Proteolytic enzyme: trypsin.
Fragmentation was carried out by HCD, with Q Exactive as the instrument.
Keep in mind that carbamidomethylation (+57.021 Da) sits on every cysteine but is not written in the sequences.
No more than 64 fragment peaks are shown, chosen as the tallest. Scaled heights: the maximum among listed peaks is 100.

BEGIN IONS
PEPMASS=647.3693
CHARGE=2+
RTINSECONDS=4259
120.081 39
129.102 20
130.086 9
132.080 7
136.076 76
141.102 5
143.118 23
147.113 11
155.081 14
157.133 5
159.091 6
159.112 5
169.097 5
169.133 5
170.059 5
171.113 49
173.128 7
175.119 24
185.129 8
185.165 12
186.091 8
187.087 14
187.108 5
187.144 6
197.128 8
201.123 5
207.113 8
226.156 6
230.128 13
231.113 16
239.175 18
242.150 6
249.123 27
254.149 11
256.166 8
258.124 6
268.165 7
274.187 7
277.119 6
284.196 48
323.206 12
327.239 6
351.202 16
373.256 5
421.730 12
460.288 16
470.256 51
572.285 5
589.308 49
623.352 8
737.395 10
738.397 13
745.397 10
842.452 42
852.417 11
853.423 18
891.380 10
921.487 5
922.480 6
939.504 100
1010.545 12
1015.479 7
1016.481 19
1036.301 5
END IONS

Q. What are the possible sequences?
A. VALAPPGVPGPYR, probability 99%

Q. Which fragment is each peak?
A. 175.119 y1, 589.308 y5, 745.397 y7, 842.452 y8, 421.730 y8(2+), 939.504 y9, 470.256 y9(2+), 1010.545 y10, 171.113 b2, 284.196 b3, 572.285 y5-NH3, 922.480 y9-NH3, 143.118 a2, 141.102 internal AP-CO, 155.081 internal PG, 157.133 internal AL-CO, 169.097 internal AP, 169.133 internal VP-CO, 185.129 internal AL, 197.128 internal VP, 254.149 internal PGV, 256.166 internal ALA, 351.202 internal PPGV, 136.076 immonium Y

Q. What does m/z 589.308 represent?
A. Ion: y5. m/z: 589.308. Corresponds to the last 5 residues (PGPYR), charge 1+.

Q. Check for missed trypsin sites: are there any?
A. Zero.

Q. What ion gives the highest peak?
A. mz=939.504; ion=y9; description=the last 9 residues (PPGVPGPYR), charge 1+

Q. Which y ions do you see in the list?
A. y1, y5, y7, y8, y9 and y10.